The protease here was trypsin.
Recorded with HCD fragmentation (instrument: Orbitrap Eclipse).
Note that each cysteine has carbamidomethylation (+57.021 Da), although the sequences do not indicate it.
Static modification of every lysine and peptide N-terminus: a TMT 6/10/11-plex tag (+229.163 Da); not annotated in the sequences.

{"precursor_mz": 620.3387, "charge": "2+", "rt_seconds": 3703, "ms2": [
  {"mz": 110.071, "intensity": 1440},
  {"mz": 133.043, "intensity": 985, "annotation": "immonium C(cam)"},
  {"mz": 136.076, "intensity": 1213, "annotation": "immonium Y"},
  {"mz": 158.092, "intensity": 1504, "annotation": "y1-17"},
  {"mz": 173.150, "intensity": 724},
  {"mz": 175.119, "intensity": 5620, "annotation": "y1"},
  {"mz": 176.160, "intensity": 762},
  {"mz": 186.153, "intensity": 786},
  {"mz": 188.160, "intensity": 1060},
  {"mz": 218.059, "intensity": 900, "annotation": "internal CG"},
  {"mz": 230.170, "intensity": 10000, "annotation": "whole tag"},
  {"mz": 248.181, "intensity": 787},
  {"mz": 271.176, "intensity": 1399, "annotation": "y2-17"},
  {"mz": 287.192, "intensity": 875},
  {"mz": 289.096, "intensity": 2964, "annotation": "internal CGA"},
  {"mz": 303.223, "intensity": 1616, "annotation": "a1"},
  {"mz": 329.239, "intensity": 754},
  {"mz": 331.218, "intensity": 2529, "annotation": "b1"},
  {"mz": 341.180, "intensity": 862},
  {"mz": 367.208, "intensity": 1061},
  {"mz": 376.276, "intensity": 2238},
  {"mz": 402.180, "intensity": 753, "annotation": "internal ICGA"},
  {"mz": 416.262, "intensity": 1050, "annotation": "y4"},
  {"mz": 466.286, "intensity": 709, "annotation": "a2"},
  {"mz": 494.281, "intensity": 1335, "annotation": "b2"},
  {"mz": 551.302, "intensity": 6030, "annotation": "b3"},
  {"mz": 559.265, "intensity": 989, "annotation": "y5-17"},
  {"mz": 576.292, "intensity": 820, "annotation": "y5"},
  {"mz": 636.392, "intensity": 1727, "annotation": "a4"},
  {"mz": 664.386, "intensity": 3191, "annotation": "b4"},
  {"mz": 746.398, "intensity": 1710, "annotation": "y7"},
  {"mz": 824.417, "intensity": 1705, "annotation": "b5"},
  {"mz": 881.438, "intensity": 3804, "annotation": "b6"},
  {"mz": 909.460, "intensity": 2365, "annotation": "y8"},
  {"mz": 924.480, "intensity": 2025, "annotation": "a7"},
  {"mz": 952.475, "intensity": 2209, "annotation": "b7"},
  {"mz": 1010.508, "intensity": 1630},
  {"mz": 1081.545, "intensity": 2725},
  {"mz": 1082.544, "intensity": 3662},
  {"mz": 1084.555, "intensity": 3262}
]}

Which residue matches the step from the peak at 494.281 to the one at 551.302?
Peak-to-peak difference 57.021; matches glycine (G), residue mass 57.021.

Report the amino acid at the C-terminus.
Arginine, written R.

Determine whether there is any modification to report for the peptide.
None to report.

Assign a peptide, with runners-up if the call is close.
TYGICGAIR
Confidence in the match: 0.99
Lower-ranked matches: nothing close

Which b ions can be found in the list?
b1, b2, b3, b4, b5, b6 and b7.

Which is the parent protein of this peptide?
Small ribosomal subunit protein eS21 (Rps21, Q9CQR2), residues 52 to 60 (not unique: other genes encoding it, 1).